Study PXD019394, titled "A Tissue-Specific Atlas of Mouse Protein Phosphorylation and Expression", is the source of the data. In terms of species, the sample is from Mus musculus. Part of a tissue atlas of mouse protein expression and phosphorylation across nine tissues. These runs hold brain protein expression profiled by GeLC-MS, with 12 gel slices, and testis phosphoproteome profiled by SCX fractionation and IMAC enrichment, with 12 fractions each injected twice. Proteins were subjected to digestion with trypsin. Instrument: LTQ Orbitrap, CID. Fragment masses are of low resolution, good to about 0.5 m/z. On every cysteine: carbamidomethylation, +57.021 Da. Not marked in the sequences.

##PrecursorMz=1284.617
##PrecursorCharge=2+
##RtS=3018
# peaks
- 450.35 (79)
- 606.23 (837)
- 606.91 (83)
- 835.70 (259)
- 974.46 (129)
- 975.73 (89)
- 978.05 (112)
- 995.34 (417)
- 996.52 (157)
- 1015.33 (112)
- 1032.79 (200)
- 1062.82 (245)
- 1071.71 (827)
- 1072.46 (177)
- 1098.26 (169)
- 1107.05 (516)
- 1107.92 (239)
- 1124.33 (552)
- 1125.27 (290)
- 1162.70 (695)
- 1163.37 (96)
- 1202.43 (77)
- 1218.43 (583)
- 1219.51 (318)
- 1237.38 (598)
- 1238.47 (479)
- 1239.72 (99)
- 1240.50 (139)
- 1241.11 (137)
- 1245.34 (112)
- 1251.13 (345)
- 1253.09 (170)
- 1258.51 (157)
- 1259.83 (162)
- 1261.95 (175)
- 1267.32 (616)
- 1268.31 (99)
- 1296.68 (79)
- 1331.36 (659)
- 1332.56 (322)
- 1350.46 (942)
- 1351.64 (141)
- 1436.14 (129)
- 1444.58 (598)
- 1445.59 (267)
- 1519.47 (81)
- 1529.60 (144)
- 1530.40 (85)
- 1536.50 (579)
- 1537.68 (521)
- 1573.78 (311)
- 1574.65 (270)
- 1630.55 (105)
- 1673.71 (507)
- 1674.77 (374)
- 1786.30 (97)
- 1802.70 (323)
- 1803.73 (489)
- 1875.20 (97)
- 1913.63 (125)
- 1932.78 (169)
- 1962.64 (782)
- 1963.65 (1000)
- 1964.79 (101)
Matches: {"VQQAPIEEHWIIECNDGVFQR": "99%"}
Explained intensity: 63% | From protein: Guanidinoacetate N-methyltransferase (Gamt, O35969) | Location: 78-98 | Species: Mus musculus | Precursor neutral mass: 2567.219 Da
Peak labels: 606.23 is y5, 995.34 is y8, 996.52 is y8 13C, 1015.33 is b9-NH3, 1071.71 is y17++, 1107.05 is y18++, 1124.33 is y9, 1125.27 is y9 13C, 1218.43 is b10, 1219.51 is b10 13C, 1237.38 is y10, 1238.47 is y10 13C, 1350.46 is y11, 1351.64 is y11 13C, 1444.58 is b12, 1445.59 is b12 13C, 1519.47 is y12-NH3, 1536.50 is y12, 1537.68 is y12 13C, 1573.78 is b13, 1574.65 is b13 13C, 1673.71 is y13, 1674.77 is y13 13C, 1802.70 is y14, 1913.63 is y15-H2O, 1962.64 is b16, 1963.65 is b16 13C